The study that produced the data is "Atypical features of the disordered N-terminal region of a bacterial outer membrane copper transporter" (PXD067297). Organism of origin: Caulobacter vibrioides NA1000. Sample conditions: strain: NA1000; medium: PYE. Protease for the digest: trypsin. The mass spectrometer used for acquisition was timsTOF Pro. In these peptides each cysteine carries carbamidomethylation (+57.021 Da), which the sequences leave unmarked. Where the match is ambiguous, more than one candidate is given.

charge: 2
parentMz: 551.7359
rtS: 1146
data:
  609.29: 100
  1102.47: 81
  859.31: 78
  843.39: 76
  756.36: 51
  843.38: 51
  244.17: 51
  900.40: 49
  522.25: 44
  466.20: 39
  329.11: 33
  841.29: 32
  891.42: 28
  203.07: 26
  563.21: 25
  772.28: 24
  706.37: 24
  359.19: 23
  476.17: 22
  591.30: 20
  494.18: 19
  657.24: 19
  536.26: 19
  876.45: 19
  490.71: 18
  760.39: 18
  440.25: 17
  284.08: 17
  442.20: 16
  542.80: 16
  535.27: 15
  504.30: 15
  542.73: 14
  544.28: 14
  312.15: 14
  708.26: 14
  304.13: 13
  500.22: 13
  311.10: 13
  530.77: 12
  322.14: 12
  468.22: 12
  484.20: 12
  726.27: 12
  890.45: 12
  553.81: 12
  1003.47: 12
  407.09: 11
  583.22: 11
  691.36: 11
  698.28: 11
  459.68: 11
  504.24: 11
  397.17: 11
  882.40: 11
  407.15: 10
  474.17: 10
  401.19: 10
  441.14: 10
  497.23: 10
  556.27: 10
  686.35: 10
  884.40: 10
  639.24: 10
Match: SN(deam)GSFSYDPK 95%
Mods: deamidation on N2; Molecular formula: C48H67N11O19; Calculated mass: 1101.4615 Da; Bond coverage: 7 of 9; From protein: TonB-dependent receptor (CCNA_03227, A0A0H3CB54); Location: 289-298; Organism: Caulobacter vibrioides
Fragment assignments:
609.29: y5
1102.47: precursor
859.31: b8
843.39: y7
756.36: y6
244.17: y2
900.40: y8
522.25: y4
329.11: b4-18
841.29: b8-18
203.07: b2
563.21: b6-18
359.19: y3
476.17: b5-18
494.18: b5
442.20: y8-17^2+
542.73: precursor-18^2+
304.13: internal SFS-18
322.14: internal SFS
726.27: b7-18
504.24: y4-18
882.40: y8-18